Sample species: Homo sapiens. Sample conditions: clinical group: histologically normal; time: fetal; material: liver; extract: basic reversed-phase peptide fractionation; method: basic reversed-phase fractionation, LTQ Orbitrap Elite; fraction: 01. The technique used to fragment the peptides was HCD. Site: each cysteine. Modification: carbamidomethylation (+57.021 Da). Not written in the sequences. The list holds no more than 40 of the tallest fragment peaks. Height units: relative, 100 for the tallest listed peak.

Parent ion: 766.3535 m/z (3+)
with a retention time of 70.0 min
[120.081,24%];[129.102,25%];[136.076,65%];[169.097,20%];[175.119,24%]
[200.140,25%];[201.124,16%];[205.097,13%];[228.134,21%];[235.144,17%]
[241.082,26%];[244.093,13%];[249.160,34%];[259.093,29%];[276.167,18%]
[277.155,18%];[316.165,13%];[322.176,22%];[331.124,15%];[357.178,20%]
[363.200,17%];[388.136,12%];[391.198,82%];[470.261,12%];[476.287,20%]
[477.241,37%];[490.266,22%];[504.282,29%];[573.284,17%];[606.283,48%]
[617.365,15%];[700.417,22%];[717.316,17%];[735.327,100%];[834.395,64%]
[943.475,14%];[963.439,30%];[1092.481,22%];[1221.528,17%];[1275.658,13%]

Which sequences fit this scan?
LYNIISNEEEEEVEENSTR [high]

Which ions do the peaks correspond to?
136.076  imm Y
175.119  y1
200.140  internal NI-28
201.124  internal IS
228.134  internal NI
241.082  internal EE-18
244.093  internal NE
249.160  a2
259.093  internal EE
276.167  y2
277.155  b2
331.124  internal SNE
363.200  y3
388.136  internal EEE
391.198  b3
476.287  a4
477.241  y4
504.282  b4
606.283  y5
617.365  b5
717.316  y6-18
735.327  y6
834.395  y7
963.439  y8
1092.481  y9
1221.528  y10

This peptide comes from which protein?
General vesicular transport factor p115 (USO1, O60763), residues 86 to 104.

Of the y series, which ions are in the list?
y1, y2, y3, y4, y5, y6, y7, y8, y9 and y10.